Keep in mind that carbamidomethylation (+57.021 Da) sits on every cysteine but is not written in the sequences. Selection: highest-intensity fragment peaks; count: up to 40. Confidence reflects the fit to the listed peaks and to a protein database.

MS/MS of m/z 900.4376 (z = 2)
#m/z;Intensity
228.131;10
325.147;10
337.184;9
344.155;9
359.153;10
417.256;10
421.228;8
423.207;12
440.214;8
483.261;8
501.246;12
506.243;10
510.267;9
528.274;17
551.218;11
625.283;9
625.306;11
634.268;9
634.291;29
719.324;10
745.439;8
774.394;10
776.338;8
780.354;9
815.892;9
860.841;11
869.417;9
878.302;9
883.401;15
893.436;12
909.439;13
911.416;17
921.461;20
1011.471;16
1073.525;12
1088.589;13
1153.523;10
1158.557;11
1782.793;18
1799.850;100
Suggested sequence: GLGTQANFTYIDSEGAR
Estimated confidence: fairly high, 90%
Mods: none
Molecular formula: C77H118N22O28
Precursor error: +6.7 ppm
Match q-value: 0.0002
From protein: TonB-dependent receptor (CCNA_00827, A0A0H3C7W6)
Order not fixed by the main ion series: G1-G3, T4-A6, T9-I11, D12-R17
Assignments: prec = 1799.850; b6 = 528.274; y9 = 1011.471; y5-18 = 501.246; y10 = 1158.557; b3 = 228.131; y9^2 = 506.243; b6-18 = 510.267; y6 = 634.268; b7-17 = 625.283; b5-17 = 440.214

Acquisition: Species: Caulobacter vibrioides NA1000. Digestion was done with trypsin. Measured on timsTOF Pro.